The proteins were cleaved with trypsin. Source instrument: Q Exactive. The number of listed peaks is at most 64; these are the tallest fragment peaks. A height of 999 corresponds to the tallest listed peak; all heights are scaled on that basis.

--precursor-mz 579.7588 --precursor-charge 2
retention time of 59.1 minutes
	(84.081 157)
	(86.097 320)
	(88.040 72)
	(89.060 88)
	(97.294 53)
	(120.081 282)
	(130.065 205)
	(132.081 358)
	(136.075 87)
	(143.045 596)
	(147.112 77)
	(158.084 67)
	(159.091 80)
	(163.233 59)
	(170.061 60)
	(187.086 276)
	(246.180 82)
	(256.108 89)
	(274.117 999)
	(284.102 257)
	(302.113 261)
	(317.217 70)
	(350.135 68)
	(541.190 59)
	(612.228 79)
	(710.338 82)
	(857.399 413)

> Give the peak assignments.
m/z 84.081: Imm-K-NH3
m/z 88.040: a1
m/z 120.081: Imm-F
m/z 136.075: Imm-Y
m/z 147.112: y1
m/z 159.091: Imm-W
m/z 246.180: y2
m/z 274.117: a2
m/z 284.102: b2-H2O
m/z 302.113: b2
m/z 317.217: y3
m/z 350.135: internal YDA
m/z 541.190: internal FDYD
m/z 710.338: y6
m/z 857.399: y7

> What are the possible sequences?
DWFDYDAVK (prob. 99%)

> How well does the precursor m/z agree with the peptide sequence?
We calculate m/z 579.7587, so the error is +0.1 ppm.

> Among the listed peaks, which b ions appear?
b2.